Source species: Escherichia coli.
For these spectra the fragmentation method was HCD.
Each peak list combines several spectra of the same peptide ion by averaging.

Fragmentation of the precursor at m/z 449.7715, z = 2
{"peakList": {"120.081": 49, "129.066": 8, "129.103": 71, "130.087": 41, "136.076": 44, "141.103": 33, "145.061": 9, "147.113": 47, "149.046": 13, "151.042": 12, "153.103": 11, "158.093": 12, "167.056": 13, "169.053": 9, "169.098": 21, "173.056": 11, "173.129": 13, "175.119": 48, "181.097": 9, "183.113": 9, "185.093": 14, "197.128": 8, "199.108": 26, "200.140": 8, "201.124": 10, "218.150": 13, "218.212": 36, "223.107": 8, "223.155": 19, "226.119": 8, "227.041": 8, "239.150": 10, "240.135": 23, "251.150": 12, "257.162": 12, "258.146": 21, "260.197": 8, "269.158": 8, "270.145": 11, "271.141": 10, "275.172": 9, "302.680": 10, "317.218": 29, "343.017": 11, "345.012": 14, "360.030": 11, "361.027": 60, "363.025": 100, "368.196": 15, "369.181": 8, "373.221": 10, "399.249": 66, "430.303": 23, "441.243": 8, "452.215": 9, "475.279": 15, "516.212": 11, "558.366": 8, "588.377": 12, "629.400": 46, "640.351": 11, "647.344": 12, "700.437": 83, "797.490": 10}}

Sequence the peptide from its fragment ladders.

The precursor has m/z 449.7715 and charge 2+, which gives a neutral mass of 897.528 Da.

With water plus a proton (19.018) as the starting point, the y ladder from the C-terminus reads:
y1 147.113: +128.095 = K
y2 260.197: +113.084 = L/I
y3 317.218: +57.021 = G
y4 430.303: +113.085 = L/I
y5 558.366: +128.063 = Q
y6 629.400: +71.034 = A
y7 700.437: +71.037 = A
y8 797.490: +97.053 = P
From the last y ion to the whole peptide (MH+): 101.05 = T

b-ion ladder, read starting at the N-terminus, from a single proton (1.007):
b2 199.108: +198.101 = perhaps P + T (order unknown)
b3 270.145: +71.037 = A

The match is the peptide TPAAQIGLK. Its calculated mass is 897.528 Da. The mass differences alone cannot distinguish L from I.

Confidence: firm, 99%
Assignments: 147.113 [y(1)] | 260.197 [y(2)] | 317.218 [y(3)] | 430.303 [y(4)] | 558.366 [y(5)] | 629.400 [y(6)] | 700.437 [y(7)] | 797.490 [y(8)] | 399.249 [y(8)^2] | 199.108 [b(2)] | 270.145 [b(3)] | 129.103 [y(1)-18] | 130.087 [y(1)-17] | 181.097 [b(2)-18] | 452.215 [b(5)-17] | 240.135 [int PAA] | 271.141 [int AAQ] | 368.196 [int PAAQ]